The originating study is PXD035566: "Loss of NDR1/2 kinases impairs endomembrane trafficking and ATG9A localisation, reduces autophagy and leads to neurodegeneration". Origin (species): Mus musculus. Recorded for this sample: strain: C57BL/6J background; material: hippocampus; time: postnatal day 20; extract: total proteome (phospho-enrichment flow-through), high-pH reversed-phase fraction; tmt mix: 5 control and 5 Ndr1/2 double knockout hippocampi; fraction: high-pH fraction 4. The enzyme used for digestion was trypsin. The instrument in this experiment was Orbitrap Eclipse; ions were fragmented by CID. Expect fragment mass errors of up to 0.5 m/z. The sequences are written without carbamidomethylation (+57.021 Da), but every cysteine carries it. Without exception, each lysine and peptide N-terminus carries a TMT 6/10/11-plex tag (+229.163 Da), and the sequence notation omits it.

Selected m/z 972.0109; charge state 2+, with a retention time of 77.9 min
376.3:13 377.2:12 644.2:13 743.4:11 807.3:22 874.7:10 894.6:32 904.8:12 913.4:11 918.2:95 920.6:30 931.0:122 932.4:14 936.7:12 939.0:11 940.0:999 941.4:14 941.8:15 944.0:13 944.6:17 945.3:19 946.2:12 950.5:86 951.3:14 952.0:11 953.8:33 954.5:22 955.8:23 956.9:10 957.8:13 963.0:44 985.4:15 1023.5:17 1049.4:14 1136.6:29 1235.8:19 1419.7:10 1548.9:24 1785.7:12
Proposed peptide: M[Oxidation]W[Oxidation]EVLESTTQTK (prob. 0.40)
Peak annotations:
m/z 376.3: y1
m/z 894.6: y6
m/z 920.6: b5
m/z 963.0: prec-H2O 2+
m/z 1548.9: y11-H2O